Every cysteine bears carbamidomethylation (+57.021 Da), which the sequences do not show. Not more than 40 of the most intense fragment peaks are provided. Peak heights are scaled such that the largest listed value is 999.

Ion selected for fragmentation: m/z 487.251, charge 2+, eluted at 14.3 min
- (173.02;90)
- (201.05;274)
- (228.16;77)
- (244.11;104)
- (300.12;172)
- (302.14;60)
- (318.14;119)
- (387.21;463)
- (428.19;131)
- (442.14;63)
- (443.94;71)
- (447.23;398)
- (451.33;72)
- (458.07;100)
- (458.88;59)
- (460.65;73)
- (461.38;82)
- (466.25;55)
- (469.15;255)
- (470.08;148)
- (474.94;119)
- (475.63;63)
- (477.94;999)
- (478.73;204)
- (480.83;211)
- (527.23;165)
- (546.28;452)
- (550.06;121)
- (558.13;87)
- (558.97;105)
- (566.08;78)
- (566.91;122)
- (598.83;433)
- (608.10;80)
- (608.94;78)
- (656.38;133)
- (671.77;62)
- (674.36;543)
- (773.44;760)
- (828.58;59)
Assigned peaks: 173.02 is a2 | 201.05 is b2 | 300.12 is b3 | 318.14 is y3 | 387.21 is y7++ | 428.19 is b4 | 447.23 is y4 | 477.94 is prec-H2O++ | 527.23 is b5 | 546.28 is y5 | 656.38 is b6 | 674.36 is y6 | 773.44 is y7
Peptide: AEVQVENGK (confidence 0.99)
Mods: none
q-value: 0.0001
Protein: Diaminopimelate epimerase (dapF, O32114)
Residues: 109-117
Taxon: Bacillus subtilis

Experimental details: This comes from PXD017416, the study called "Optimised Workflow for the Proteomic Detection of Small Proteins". Species: Bacillus subtilis subsp. subtilis str. 168. Sample details: strain: 168 trp+; material: cells; extract: trypsin digest; method: LTQ Orbitrap Elite, CID. Proteolysis: trypsin. The fragments were produced by CID. Fragments were measured at unit resolution, so match them within 0.5 m/z.